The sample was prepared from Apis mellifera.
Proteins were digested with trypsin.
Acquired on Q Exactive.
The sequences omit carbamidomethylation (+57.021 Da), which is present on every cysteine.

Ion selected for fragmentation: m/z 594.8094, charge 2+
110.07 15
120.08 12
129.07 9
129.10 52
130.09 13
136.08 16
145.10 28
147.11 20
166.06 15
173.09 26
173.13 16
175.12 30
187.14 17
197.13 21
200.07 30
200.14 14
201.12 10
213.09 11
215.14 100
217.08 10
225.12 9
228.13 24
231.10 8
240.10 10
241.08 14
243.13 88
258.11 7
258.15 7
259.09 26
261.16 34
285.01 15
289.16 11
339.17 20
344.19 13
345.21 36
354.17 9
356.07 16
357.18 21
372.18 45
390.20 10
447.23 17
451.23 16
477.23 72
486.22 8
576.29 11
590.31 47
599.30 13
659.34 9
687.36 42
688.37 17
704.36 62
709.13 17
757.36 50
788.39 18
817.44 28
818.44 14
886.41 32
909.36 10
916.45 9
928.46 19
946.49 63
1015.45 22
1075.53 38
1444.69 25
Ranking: {"IEEINISENK": "very high"}
Elemental formula: C50H85N13O20; Monoisotopic mass: 1187.6034 Da; Mass error: +0.7 ppm; Share of listed intensity explained: 57%; Bond coverage: 9 of 9; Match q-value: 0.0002; Organism: Apis mellifera; Neutral mass: 1187.604 Da
Matched peaks:
a2 215.14
b2 243.13
y4 477.23
y8 946.49
y6 704.36
y1-H2O 129.10
y5 590.31
b3 372.18
y9 1075.53
y2 261.16
y7 817.44
int(EE) 259.09
int(IN) 228.13
int(EIN) 357.18
y1 147.11
int(EIN-H2O) 339.17
b8 928.46
int(IS-CO) 173.13
int(IN-CO) 200.14
int(EE-H2O) 241.08
y1-NH3 130.09
y3 390.20
int(SE) 217.08
int(IS) 201.12
b2-H2O 225.12
b3-H2O 354.17
int(EE-CO) 231.10
int(EEIN) 486.22